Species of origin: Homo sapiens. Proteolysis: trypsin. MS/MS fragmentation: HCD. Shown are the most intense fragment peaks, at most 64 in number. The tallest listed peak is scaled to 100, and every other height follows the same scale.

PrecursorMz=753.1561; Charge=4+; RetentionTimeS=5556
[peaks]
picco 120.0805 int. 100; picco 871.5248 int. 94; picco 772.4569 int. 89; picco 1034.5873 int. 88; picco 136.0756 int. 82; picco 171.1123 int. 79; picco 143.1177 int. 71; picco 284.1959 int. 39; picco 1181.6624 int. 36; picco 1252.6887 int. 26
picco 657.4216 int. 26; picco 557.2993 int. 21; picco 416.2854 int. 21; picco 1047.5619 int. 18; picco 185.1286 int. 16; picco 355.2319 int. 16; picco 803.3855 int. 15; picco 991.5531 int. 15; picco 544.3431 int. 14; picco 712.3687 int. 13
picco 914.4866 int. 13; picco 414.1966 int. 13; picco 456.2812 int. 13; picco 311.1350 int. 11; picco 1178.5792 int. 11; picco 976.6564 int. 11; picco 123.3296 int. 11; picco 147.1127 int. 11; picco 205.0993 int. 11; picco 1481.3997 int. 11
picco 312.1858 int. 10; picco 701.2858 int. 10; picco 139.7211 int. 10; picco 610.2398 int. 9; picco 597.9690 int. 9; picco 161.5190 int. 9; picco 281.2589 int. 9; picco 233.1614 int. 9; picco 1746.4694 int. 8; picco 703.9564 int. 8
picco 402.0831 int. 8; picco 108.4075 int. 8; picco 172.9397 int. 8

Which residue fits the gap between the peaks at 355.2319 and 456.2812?
Measured gap 101.0493 versus residue mass 101.0477: a match to threonine (T).

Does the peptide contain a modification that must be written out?
No, none to report.

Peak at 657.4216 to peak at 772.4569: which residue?
Taking the difference yields 115.0353, in agreement with aspartate (D), residue mass 115.0269.

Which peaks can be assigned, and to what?
- 147.1127: y1
- 416.2854: y4
- 544.3431: y5
- 657.4216: y6
- 772.4569: y7
- 871.5248: y8
- 1034.5873: y9
- 1181.6624: y10
- 1252.6887: y11
- 1047.5619: y19^2+
- 171.1123: b2
- 284.1959: b3
- 355.2319: b4
- 456.2812: b5
- 803.3855: b8
- 143.1177: a2
- 185.1286: internal LA
- 414.1966: internal DLQG
- 120.0805: imm(F)
- 136.0756: imm(Y)

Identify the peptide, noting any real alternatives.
{"AVLATMESLNGGKPFLQAFYVDLQGVIK": "99%"}

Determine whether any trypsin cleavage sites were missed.
Zero.